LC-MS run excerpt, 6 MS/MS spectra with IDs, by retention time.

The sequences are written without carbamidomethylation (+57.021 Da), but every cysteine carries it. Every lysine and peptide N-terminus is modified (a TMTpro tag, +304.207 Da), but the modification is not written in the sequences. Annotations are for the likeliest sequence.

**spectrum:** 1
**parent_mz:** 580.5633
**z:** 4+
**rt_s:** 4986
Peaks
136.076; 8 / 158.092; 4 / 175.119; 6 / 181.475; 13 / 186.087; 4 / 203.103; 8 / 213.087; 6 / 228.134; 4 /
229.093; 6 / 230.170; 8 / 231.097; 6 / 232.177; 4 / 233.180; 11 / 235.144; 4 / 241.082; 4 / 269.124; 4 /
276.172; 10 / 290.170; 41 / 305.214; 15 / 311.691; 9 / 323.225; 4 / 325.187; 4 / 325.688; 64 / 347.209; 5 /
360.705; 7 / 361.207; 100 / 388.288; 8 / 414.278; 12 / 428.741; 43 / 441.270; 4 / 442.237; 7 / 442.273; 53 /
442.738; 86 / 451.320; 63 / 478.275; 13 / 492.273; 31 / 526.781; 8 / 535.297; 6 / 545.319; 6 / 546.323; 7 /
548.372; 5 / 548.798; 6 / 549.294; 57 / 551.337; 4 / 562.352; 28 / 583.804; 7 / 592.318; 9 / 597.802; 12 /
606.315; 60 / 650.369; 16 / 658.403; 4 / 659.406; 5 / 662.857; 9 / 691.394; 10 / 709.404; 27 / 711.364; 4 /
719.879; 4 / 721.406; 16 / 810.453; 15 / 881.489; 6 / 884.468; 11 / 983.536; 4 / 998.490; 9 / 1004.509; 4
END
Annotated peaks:
- 136.076: imm Y
- 158.092: NA-28 internal
- 186.087: NA internal
- 203.103: TE-28 internal
- 213.087: TE-18 internal
- 228.134: NL internal
- 229.093: NN internal
- 231.097: TE internal
- 290.170: b2^2
- 305.214: cleaved tag
- 325.688: b3^2
- 361.207: b4^2
- 414.278: a1
- 442.237: b9^3
- 442.273: b1
- 442.738: b5^2
- 451.320: y1
- 492.273: b6^2
- 549.294: b7^2
- 551.337: a2
- 562.352: y2-18
- 597.802: b8-17^2
- 606.315: b8^2
- 650.369: b3
- 662.857: b9^2
- 691.394: y3-18
- 709.404: y3
- 711.364: b10-17^2
- 719.879: b10^2
- 721.406: b4
- 810.453: y4
- 881.489: y5
- 884.468: b5
- 983.536: b6
Rank 1: HHAAYVNNLNATEEK
How sure: 99%
Other possibilities: none in contention
Explained intensity: 77%; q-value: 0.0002

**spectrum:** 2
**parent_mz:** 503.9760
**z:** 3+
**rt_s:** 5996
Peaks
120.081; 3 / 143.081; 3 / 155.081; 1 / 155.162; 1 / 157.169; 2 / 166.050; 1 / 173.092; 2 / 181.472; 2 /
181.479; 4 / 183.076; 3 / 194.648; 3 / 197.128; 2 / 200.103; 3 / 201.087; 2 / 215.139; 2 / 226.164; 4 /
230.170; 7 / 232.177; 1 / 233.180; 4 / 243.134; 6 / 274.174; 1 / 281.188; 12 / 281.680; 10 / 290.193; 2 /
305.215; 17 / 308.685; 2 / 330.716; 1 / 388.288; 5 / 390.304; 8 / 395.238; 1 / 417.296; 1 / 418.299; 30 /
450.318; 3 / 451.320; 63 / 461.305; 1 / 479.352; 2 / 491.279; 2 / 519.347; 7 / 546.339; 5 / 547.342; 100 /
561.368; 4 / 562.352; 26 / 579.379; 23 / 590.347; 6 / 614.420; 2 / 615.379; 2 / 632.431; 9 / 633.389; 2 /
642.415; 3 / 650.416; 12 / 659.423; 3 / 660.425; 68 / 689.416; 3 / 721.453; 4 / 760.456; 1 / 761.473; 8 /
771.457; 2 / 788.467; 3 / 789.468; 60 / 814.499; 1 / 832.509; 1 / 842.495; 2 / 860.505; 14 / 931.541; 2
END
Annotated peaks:
- 143.081: AA internal
- 173.092: EA-28 internal
- 183.076: EA-18 internal
- 200.103: AQ internal
- 201.087: EA internal
- 215.139: EL-28 internal
- 226.164: y1^2
- 243.134: EL internal
- 281.680: y2-17^2
- 290.193: y2^2
- 305.215: cleaved tag
- 390.304: a1
- 418.299: b1
- 451.320: y1
- 519.347: a2
- 547.342: b2
- 561.368: y2-18
- 562.352: y2-17
- 579.379: y2
- 632.431: a3
- 633.389: y3-17
- 642.415: b3-18
- 650.416: y3
- 660.425: b3
- 721.453: y4
- 761.473: a4
- 771.457: b4-18
- 789.468: b4
- 832.509: a5
- 842.495: b5-18
- 860.505: b5
- 931.541: b6
Rank 1: LELEAAQK
How sure: 99%
Other possibilities: none in contention
Explained intensity: 85%; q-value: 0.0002

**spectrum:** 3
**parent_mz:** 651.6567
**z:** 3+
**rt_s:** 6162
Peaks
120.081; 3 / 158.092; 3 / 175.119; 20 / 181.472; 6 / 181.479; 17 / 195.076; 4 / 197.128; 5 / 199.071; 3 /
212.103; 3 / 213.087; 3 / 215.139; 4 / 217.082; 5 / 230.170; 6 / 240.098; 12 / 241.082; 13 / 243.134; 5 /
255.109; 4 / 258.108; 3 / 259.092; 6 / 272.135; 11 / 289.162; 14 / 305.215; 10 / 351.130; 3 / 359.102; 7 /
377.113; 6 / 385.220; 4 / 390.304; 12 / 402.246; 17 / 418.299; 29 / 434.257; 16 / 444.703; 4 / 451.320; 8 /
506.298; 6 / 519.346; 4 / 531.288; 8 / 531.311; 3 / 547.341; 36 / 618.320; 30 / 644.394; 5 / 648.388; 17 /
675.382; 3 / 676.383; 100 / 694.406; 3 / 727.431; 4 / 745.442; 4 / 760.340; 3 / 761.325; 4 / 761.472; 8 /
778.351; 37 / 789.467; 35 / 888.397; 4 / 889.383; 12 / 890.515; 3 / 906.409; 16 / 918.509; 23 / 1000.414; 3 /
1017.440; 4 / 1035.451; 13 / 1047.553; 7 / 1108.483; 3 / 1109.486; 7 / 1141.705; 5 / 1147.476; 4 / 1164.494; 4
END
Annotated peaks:
- 158.092: y1-17
- 175.119: y1
- 199.071: SE-18 internal
- 215.139: EL-28 internal
- 217.082: SE internal
- 240.098: EQ-18 internal
- 241.082: EE-18 internal
- 243.134: EL internal
- 258.108: EQ internal
- 259.092: EE internal
- 272.135: y2-17
- 289.162: y2
- 305.215: cleaved tag
- 359.102: CSE-18 internal
- 377.113: CSE internal
- 385.220: y3-17
- 390.304: a1
- 402.246: y3
- 418.299: b1
- 444.703: y7-18^2
- 519.346: a2
- 531.288: y4
- 547.341: b2
- 618.320: y5
- 648.388: a3
- 676.383: b3
- 760.340: y6-18
- 761.325: y6-17
- 761.472: a4
- 778.351: y6
- 789.467: b4
- 888.397: y7-18
- 889.383: y7-17
- 890.515: a5
- 906.409: y7
- 918.509: b5
- 1017.440: y8-18
- 1035.451: y8
- 1047.553: b6
- 1147.476: y9-17
- 1164.494: y9
Rank 1: IEELEEQCSEINR
How sure: 99%
Other possibilities: none in contention
Explained intensity: 82%; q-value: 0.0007

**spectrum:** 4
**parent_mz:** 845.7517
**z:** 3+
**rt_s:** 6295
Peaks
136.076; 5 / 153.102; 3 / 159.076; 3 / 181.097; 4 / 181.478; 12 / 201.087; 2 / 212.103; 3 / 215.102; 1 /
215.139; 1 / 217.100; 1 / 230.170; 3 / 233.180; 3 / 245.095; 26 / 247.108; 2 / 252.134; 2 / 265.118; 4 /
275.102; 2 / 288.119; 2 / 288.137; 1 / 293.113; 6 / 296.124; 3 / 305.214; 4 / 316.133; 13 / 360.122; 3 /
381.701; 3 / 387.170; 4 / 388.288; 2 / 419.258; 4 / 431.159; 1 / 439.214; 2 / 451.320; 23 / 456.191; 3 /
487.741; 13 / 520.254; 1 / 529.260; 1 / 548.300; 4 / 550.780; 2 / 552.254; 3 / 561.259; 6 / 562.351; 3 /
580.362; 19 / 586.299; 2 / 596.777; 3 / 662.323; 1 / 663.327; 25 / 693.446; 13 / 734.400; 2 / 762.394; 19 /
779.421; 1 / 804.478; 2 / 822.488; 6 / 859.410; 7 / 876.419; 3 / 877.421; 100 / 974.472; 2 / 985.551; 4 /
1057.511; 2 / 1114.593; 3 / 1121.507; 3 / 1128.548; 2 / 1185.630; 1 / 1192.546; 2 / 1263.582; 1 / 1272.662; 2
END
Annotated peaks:
- 136.076: imm Y
- 159.076: AS internal
- 201.087: AE internal
- 215.102: DV internal
- 217.100: PM(ox)-28 internal
- 245.095: PM(ox) internal
- 265.118: EY-28 internal
- 275.102: EY-18 internal
- 288.119: SAE internal
- 293.113: EY internal
- 305.214: cleaved tag
- 316.133: PM(ox)A internal
- 360.122: DPM(ox) internal
- 387.170: PM(ox)AA internal
- 419.258: b1
- 431.159: DPM(ox)A internal
- 451.320: y1
- 548.300: b2
- 562.351: y2-18
- 580.362: y2
- 663.327: b3
- 693.446: y3
- 734.400: a4
- 762.394: b4
- 804.478: y4-18
- 822.488: y4
- 859.410: b5-18
- 877.421: b5
- 974.472: b6
- 985.551: y5
- 1057.511: b7-64
- 1114.593: y6
- 1121.507: b7
- 1128.548: b8-64
- 1185.630: y7
- 1192.546: b8
- 1263.582: b9
- 1272.662: y8
Rank 1: NEDVDPM(ox)AASAEYELEK
How sure: 99%
Other possibilities: none in contention
Explained intensity: 80%; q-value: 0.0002

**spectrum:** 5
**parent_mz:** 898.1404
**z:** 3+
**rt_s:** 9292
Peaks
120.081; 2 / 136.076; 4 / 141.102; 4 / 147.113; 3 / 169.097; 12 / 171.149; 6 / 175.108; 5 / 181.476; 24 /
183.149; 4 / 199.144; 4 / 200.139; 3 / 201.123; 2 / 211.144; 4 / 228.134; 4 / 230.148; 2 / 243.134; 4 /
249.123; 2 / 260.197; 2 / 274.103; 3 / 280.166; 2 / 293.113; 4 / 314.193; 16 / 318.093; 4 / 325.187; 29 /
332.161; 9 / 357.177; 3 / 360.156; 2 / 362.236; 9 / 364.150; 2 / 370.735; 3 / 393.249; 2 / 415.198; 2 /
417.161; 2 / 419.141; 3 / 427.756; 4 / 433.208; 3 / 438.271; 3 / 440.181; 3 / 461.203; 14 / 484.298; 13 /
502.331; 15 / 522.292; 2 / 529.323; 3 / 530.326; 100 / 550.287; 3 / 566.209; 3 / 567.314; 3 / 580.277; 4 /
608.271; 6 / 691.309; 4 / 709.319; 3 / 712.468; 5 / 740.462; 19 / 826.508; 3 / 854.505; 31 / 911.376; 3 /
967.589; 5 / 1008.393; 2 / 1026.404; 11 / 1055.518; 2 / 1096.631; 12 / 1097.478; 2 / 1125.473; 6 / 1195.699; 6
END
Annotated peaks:
- 120.081: imm F
- 136.076: imm Y
- 141.102: PA-28 internal
- 169.097: PA internal
- 171.149: VV-28 internal
- 175.108: y2
- 183.149: PL-28 internal
- 199.144: VV internal
- 200.139: LN-28 internal
- 211.144: PL internal
- 228.134: LN internal
- 243.134: LE internal
- 249.123: FT internal
- 293.113: YE internal
- 318.093: SDD internal
- 325.187: PLN internal
- 332.161: PAY internal
- 357.177: NLE internal
- 362.236: b1
- 364.150: AYE internal
- 417.161: SDDV internal
- 419.141: TSDD internal
- 438.271: PLNL internal
- 440.181: YEF internal
- 461.203: PAYE internal
- 502.331: a3
- 530.326: b3
- 567.314: PLNLE internal
- 608.271: PAYEF internal
- 709.319: PAYEFT internal
- 712.468: a5
- 740.462: b5
- 826.508: a6
- 854.505: b6
- 967.589: b7
- 1096.631: b8
- 1195.699: b9
Rank 1: GPAPLNLEVPAYEFTSDDVVVVG
How sure: 90%
Other possibilities: none in contention
Explained intensity: 74%; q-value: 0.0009

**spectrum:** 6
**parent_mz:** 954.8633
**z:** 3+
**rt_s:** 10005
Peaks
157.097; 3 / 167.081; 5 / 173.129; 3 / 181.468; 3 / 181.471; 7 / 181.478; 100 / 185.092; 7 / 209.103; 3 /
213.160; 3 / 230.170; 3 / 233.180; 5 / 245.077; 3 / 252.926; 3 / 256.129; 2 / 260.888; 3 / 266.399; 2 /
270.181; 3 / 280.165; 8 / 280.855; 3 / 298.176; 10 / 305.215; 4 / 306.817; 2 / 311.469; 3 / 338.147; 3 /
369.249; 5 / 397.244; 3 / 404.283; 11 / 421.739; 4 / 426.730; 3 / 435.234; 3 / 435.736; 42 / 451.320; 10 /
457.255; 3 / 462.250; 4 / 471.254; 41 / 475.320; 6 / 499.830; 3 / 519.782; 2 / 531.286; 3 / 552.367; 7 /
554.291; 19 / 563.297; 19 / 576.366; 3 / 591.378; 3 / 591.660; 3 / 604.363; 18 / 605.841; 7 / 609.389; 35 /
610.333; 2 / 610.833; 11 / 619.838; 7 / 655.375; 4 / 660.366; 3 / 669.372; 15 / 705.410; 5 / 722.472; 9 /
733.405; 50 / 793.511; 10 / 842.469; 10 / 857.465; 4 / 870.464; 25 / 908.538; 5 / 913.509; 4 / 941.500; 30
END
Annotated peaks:
- 157.097: PS-28 internal
- 167.081: PS-18 internal
- 185.092: PS internal
- 209.103: HA internal
- 213.160: IV internal
- 245.077: DE internal
- 256.129: APS internal
- 280.165: PSI-18 internal
- 298.176: PSI internal
- 305.215: cleaved tag
- 338.147: EHA internal
- 397.244: PSIV internal
- 404.283: b1
- 426.730: b5-18^2
- 435.736: b5^2
- 451.320: y1
- 462.250: b6-18^2
- 471.254: b6^2
- 475.320: b2
- 519.782: b7^2
- 552.367: y2
- 554.291: b8-18^2
- 563.297: b8^2
- 576.366: a3
- 591.378: y3-18
- 604.363: b3
- 609.389: y3
- 610.833: b9-18^2
- 619.838: b9^2
- 660.366: b10-18^2
- 669.372: b10^2
- 705.410: a4
- 722.472: y4
- 733.405: b4
- 793.511: y5
- 842.469: a5
- 870.464: b5
- 908.538: y6
- 913.509: a6
- 941.500: b6
Rank 1: VAEEHAPSIVFIDEIDAIGTK
How sure: 99%
Other possibilities: none in contention
Explained intensity: 72%; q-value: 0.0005

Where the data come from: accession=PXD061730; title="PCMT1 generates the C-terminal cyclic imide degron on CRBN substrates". The study's record names Homo sapiens and Mus musculus. The study tests whether the enzyme PCMT1 forms the C-terminal cyclic imide degron recognised by cereblon (CRBN), and how PCMT1 and CRBN regulate substrates such as GLUL and PPA1. The deposited runs are high-pH fractions of one TMT-multiplexed proteome of hippocampus from wild-type and Crbn knockout mice, with 4 mice per genotype. Recorded for this sample: run type: fraction series; material: hippocampus; tmt channels: wild type and Crbn knockout mice (4 each); fraction: 4. Proteins were digested with trypsin. The spectra come from Orbitrap Eclipse, and fragmentation was by HCD.